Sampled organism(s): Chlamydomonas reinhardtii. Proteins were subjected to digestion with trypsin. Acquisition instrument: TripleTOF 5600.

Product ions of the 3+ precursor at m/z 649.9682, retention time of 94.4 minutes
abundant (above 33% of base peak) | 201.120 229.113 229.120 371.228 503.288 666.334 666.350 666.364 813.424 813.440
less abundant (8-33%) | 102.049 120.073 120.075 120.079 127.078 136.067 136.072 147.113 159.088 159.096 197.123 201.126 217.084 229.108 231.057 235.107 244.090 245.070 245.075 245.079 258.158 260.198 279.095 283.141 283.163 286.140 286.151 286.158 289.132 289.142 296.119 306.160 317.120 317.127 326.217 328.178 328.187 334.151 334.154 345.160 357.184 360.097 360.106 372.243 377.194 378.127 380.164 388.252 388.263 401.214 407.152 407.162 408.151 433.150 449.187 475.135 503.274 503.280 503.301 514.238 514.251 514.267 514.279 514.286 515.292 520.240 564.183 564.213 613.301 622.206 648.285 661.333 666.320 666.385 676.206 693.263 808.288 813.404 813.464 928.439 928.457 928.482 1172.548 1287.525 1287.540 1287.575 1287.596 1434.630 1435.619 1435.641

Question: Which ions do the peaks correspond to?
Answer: 147.113 = y1, 260.198 = y2, 388.252 = y3, 503.280 = y4, 666.350 = y5, 813.424 = y6, 928.439 = y7, 1287.540 = y10, 1434.630 = y11, 229.120 = b2, 328.187 = b3, 514.267 = b4, 661.333 = b5, 371.228 = y3-17, 520.240 = y8-18(2+), 201.126 = a2, 360.106 = internal-DDE, 475.135 = internal-DDED, 564.213 = internal-WFDD, 120.079 = imm F, 1435.641 = y11 M+1

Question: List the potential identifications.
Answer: DLVWFDDEDFYDQLK
Match probability: 99%

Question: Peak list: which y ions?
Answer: y1, y2, y3, y4, y5, y6, y7, y10 and y11.

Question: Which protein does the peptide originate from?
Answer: NSG1 protein (NSG1, Q65Z22), residues 117 to 131 (not unique: other genes encoding it, 1).

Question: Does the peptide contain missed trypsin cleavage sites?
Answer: Zero missed sites.